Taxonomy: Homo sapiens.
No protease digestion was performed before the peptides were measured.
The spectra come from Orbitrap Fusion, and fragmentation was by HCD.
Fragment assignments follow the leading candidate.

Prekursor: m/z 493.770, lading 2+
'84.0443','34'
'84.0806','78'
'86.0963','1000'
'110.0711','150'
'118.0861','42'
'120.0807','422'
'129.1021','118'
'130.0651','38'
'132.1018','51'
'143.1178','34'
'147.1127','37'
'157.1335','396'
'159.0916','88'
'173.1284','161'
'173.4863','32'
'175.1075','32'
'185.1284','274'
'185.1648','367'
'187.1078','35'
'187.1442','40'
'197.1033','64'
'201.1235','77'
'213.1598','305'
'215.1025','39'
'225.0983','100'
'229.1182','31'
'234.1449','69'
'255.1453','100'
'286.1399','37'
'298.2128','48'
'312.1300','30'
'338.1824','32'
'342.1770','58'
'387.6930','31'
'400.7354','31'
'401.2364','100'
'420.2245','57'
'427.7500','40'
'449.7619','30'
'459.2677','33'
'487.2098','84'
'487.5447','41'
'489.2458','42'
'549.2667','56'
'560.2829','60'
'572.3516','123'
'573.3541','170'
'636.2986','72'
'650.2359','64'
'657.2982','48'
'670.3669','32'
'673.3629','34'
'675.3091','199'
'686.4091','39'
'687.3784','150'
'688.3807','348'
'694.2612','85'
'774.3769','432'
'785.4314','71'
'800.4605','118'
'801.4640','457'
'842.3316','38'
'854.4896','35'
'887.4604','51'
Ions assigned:
118.0861	y1
255.1453	y2
342.1770	y3
489.2458	y4
560.2829	y5
675.3091	y6
774.3769	y7
387.6930	y7^2
887.4604	y8
213.1598	b2
657.2982	y6-H2O
185.1648	a2
187.1078	internal VD-CO
197.1033	internal SH-CO
215.1025	internal VD
225.0983	internal SH
286.1399	internal VDA
86.0963	imm(L/I)
110.0711	imm(H)
120.0807	imm(F)
Proposed peptide: VLVDAFSHV (confident, 99%)
Modifications: none; Calculated monoisotopic mass: 985.5233 Da; Intensity explained: 47%; Backbone bonds with an ion: 8 of 8; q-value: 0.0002; Taxon: Homo sapiens; Order taken from the database: none
Likely also present: ALLDGRVQL/2 at m/z 492.80, with y1 132.1018, b2 185.1284, b3 298.2128, y5 572.3516, y6 687.3784, y7 800.4605